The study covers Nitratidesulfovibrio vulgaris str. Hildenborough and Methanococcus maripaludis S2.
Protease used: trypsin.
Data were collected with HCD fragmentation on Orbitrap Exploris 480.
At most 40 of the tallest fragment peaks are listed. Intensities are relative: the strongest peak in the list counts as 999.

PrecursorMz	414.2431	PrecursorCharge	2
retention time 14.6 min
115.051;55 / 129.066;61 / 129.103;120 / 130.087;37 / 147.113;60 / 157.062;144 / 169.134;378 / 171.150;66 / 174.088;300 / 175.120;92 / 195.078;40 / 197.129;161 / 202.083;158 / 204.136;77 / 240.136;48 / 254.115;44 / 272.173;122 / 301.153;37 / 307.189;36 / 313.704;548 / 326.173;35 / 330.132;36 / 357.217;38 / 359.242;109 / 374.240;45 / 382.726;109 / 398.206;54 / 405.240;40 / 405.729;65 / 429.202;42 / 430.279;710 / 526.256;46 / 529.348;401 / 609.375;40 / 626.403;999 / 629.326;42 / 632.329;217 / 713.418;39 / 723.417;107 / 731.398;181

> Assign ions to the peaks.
{"175.120": "y1", "359.242": "y3", "430.279": "y4", "529.348": "y5", "626.403": "y6", "313.704": "y6 2+", "357.217": "y7 2+", "202.083": "b2", "398.206": "b4", "609.375": "y6-NH3", "174.088": "a2", "405.240": "precursor-H2O 2+", "405.729": "precursor-NH3 2+", "169.134": "internal PV-CO", "197.129": "internal PV"}

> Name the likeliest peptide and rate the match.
{"NSPVAALR": "99%"}